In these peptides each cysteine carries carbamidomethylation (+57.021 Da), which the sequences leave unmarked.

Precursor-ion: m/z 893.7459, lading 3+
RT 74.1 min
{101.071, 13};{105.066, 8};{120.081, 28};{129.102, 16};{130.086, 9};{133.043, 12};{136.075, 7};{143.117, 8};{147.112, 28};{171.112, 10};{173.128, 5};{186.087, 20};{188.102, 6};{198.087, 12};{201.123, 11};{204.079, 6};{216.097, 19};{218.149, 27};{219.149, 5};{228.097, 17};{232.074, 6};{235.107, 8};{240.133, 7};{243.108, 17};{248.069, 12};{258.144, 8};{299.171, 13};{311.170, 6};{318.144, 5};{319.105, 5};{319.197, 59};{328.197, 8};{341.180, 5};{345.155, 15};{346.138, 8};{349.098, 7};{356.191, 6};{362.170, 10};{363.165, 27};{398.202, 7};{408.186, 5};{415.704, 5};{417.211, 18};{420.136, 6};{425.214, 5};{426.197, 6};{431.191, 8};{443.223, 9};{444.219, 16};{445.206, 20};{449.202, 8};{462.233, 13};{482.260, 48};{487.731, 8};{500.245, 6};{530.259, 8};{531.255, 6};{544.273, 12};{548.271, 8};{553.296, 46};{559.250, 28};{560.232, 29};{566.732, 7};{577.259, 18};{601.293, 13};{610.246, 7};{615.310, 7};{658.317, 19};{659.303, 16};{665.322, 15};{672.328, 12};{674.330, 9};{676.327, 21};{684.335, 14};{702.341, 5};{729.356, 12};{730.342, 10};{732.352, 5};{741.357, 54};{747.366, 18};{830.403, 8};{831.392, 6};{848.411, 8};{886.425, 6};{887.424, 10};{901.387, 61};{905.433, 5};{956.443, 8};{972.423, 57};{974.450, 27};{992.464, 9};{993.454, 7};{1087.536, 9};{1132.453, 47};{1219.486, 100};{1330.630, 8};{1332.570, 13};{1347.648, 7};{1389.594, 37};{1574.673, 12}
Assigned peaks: 147.112 y1 +K, 218.149 y2 +A, 319.197 y3 +T, 482.260 y4 +Y, 553.296 y5 +A, 684.335 y6 +M, 741.357 y7 +G, 901.387 y8 +C, 972.423 y9 +A, 1132.453 y10 +C, 566.732 y10^2+, 1219.486 y11 +S, 610.246 y11^2+, 1332.570 y12 +L, 1389.594 y13 +G, 1574.673 y15 +GQ, 216.097 b2 +QS, 363.165 b3 +F, 462.233 b4 +V, 577.259 b5 +D, 676.327 b6 +V, 747.366 b7 +A, 848.411 b8 +T, 905.433 b9 +G, 992.464 b10 +S, 1347.648 b14, 129.102 y1-18, 130.086 y1-17, 201.123 y2-17, 198.087 b2-18, 345.155 b3-18, 346.138 b3-17, 444.219 b4-18, 445.206 b4-17, 559.250 b5-18, 560.232 b5-17, 658.317 b6-18, 659.303 b6-17, 729.356 b7-18, 730.342 b7-17, 830.403 b8-18, 831.392 b8-17, 887.424 b9-18, 974.450 b10-18, 1087.536 b11-18, 1330.630 b14-17, 101.071 a1, 188.102 a2, 143.117 internal VA-28, 171.112 internal VA, 186.087 internal GQ, 204.079 internal CA-28, 232.074 internal CA, 235.107 internal SF, 240.133 internal GSL-18, 243.108 internal GQG, 248.069 internal SC, 258.144 internal GSL, 299.171 internal LGQ, 319.105 internal SCA, 349.098 internal CGM, 356.191 internal LGQG, 362.170 internal FVD, 420.136 internal ACGM, 449.202 internal SFVD, 120.081 Imm-F, 133.043 Imm-C(cam), 136.075 Imm-Y
Match: QSFVDVATGSLGQGLSCACGMAYTAK
Estimated confidence: 99%
Elemental formula: C112H179N31O39S3
Precursor error: +0.8 ppm
Intensity explained: 83%
Backbone bonds with an ion: 23 of 25
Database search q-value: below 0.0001
Protein: transketolase (LOC116305455, A0A6P8IW28)
Residues whose order the peaks leave open: Q1-S2, G12-Q13

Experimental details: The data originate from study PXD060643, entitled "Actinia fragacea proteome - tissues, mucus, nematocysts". The sample is from Actinia fragacea. Proteins were proteolysed with trypsin. Measurements were performed with Q Exactive HF as the instrument.